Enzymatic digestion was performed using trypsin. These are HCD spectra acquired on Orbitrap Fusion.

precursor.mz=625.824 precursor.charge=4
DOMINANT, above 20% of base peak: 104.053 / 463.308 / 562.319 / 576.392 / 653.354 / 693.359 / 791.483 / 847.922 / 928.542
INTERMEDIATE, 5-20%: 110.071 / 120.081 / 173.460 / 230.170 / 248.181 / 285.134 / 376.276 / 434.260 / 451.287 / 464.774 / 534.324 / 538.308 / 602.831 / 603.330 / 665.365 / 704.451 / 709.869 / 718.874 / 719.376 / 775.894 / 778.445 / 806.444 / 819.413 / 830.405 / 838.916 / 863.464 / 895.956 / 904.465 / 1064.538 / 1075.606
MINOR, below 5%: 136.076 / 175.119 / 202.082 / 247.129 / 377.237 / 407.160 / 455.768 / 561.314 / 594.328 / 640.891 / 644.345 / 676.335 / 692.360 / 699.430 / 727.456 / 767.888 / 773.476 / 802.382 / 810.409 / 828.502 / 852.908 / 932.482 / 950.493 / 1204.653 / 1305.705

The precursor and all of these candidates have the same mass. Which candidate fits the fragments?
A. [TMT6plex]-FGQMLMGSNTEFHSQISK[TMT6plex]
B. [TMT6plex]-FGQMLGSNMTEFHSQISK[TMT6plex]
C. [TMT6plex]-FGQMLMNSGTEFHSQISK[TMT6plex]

Chosen: B ([TMT6plex]-FGQMLGSNMTEFHSQISK[TMT6plex]). b and y ions with a match: 20 for A, 26 for B and 20 for C.

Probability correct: 99%
Ions assigned: y1 = 376.276 | y2 = 463.308 | y3 = 576.392 | y4 = 704.451 | y5 = 791.483 | y6 = 928.542 | y6++ = 464.774 | y7 = 1075.606 | y7++ = 538.308 | y8 = 1204.653 | y8++ = 602.831 | y9 = 1305.705 | y9++ = 653.354 | y10++ = 718.874 | y11++ = 775.894 | y12++ = 819.413 | y13++ = 847.922 | y14++ = 904.465 | b1 = 377.237 | b2 = 434.260 | b3 = 562.319 | b4 = 693.359 | b5 = 806.444 | b6 = 863.464 | b7 = 950.493 | b8 = 1064.538 | y5-H2O = 773.476 | y6-H2O++ = 455.768 | y9-H2O++ = 644.345 | y10-H2O++ = 709.869 | y12-H2O++ = 810.409 | y13-H2O++ = 838.916 | y14-NH3++ = 895.956 | b4-NH3 = 676.335 | b7-H2O = 932.482 | a3 = 534.324 | a4 = 665.365 | a5 = 778.445 | int SN = 202.082 | int FH = 285.134 | Imm-M = 104.053 | Imm-H = 110.071 | Imm-F = 120.081 | tag ion = 230.170 | y8++ M+1 = 603.330 | y10++ M+1 = 719.376